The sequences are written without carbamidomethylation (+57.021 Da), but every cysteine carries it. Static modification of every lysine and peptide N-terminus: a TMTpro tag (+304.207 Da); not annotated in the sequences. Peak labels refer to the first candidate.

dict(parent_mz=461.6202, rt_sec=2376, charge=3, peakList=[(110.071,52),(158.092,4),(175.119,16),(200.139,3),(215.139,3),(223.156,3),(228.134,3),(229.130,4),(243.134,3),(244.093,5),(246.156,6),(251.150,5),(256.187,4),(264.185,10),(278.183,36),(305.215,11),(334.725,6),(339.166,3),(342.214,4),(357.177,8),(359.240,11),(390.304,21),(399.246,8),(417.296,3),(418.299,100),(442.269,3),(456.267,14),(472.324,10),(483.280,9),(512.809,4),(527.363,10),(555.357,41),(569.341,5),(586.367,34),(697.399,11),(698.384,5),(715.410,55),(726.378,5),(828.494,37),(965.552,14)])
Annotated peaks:
175.119 → y1+ +R
246.156 → y2+ +A
359.240 → y3+ +L
472.324 → y4+ +L
586.367 → y5+ +N
715.410 → y6+ +E
828.494 → y7+ +L
965.552 → y8+ +H
483.280 → y8++
418.299 → b1+ +I
555.357 → b2+ +H
278.183 → b2++
334.725 → b3++ +L
399.246 → b4++ +E
456.267 → b5++ +N
512.809 → b6++ +L
158.092 → y1-NH3+
229.130 → y2-NH3+
342.214 → y3-NH3+
697.399 → y6-H2O+
698.384 → y6-NH3+
390.304 → a1+
527.363 → a2+
200.139 → internal NL-CO
215.139 → internal LE-CO
223.156 → internal HL-CO
228.134 → internal NL
243.134 → internal LE
244.093 → internal EN
251.150 → internal HL
339.166 → internal LEN-H2O
357.177 → internal LEN
110.071 → H immonium
305.215 → intact tag
Sequence: IHLENLLAR
Confidence: 0.99
Modifications: only the fixed ones; Chemical formula: C56[13C]7H108N16[15N]2O16; Theoretical neutral mass: 1381.8366 Da; Share of listed intensity explained: 95%; Cleavages seen: 8 of 8; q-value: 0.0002; Source protein: WD40 repeat-containing protein SMU1 (Smu1, Q3UKJ7); Peptide ends: one end was not made by the enzyme; Order not shown by the fragments: none

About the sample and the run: The sample comes from Mus musculus. Sample details: multiplex: pooled TMTpro-16plex channels of mixed experimental conditions. The peptides come from proteins digested with trypsin. Instrument = Orbitrap Eclipse; fragmentation = HCD.